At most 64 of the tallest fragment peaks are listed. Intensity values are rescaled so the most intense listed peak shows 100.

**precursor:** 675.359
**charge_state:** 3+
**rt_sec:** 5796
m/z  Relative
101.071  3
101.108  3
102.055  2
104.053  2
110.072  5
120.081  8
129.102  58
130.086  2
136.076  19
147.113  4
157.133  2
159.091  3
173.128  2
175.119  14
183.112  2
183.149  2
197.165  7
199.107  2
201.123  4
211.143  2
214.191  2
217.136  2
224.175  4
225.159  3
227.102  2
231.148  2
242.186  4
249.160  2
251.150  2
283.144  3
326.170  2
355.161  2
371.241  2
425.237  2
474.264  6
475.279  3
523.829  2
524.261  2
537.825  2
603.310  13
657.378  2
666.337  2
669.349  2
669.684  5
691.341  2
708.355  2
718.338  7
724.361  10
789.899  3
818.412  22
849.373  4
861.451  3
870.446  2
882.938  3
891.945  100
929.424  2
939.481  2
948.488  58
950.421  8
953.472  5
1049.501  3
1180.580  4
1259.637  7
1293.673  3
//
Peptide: KLFGYRPLVTMDEAVER (confidence 0.99)
PTMs: none; Chemical formula: C91H146N24O26S; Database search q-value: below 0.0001; Organism: Mus musculus; Precursor neutral mass: 2023.055 Da; Stretches of unproven order: Y5-R6, P7-L8, A14-E16
Ions assigned:
891.945  y_15++
948.488  y_16++
818.412  y_14++
136.076  immonium Y
175.119  y_1+
603.310  y_5+
950.421  y_8+
120.081  immonium F
718.338  y_6+
1259.637  y_11+
474.264  y_4+
669.684  p-NH3+++
242.186  b_2+
849.373  y_7+
201.123  internal-VT
224.175  b_2-H2O+
789.899  y_13++
1049.501  y_9+
225.159  b_2-NH3+
101.108  a_1+
882.938  y_15-H2O++
524.261  internal-FGYR
102.055  immonium E
173.128  internal-VT-CO
183.112  internal-VT-H2O
669.349  p-H2O+++
371.241  b_3-H2O+
537.825  b_9++
104.053  immonium M
214.191  a_2+
211.143  internal-PL
183.149  internal-PL-CO
939.481  y_16-H2O++

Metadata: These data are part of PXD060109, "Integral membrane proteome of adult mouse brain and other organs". Sample organism: Mus musculus. Conditions of this sample: genotype: wild type; material: kidney; extract: integral membrane fraction (carbonate-extracted); time: adult. Digest: trypsin.